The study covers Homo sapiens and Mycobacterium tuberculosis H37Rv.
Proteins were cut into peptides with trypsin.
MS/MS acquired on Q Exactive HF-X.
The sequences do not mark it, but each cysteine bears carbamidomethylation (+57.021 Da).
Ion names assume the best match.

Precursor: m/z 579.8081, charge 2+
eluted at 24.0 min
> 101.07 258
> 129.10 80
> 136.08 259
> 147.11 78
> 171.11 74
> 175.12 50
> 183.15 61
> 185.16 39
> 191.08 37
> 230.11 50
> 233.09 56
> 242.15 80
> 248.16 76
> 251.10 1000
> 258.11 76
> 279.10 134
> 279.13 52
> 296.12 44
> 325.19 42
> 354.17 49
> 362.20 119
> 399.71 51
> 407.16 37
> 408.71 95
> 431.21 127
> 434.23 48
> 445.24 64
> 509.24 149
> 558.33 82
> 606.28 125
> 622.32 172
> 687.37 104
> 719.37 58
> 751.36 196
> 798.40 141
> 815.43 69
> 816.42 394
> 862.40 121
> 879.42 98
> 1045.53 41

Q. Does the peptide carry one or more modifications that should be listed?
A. No.

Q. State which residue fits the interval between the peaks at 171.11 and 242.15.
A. Measured gap 71.04 versus residue mass 71.04: a match to alanine (A).

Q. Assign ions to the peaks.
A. 171.11 -> b2; 175.12 -> y1; 230.11 -> int(GAT); 242.15 -> b3; 325.19 -> b4-H2O; 399.71 -> y8-H2O++; 408.71 -> y8++; 434.23 -> y4; 606.28 -> y6; 719.37 -> y7; 816.42 -> y8; 1045.53 -> y11

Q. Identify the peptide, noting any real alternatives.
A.
- LGATPIGDATSR | 0.99

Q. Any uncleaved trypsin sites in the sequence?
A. There are none.

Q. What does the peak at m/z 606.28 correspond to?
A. m/z 606.28: y6, the last 6 residues (GDATSR), charge 1+.

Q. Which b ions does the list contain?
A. b2 and b3.